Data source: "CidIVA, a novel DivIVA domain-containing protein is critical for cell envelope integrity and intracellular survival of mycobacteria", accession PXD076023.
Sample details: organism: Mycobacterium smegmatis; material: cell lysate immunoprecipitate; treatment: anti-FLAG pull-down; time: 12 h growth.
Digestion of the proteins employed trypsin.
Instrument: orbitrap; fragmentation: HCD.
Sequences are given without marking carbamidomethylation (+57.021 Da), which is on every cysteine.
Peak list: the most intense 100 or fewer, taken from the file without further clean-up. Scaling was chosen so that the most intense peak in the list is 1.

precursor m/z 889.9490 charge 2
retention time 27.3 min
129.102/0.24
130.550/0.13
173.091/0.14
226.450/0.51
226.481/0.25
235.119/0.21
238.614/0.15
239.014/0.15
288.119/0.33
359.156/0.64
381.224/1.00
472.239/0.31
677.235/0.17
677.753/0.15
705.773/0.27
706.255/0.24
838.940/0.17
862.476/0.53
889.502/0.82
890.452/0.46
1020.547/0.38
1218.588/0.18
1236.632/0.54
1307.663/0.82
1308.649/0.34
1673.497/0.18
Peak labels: {"381.224": "y3 +PHK", "862.476": "y8", "1020.547": "y10 +GT", "1236.632": "y12 +SE", "1307.663": "y13 +A", "173.091": "b2 +TA", "288.119": "b3 +D", "359.156": "b4 +A", "472.239": "b5 +I", "129.102": "y1-H2O", "235.119": "int. PH"}
Peptide: TADAIASEGTPADVVPHK [0.90]
Formula: C76H123N21O28; Theoretical neutral mass: 1777.8846 Da; Mass error: -0.7 ppm; Intensity explained: 55%; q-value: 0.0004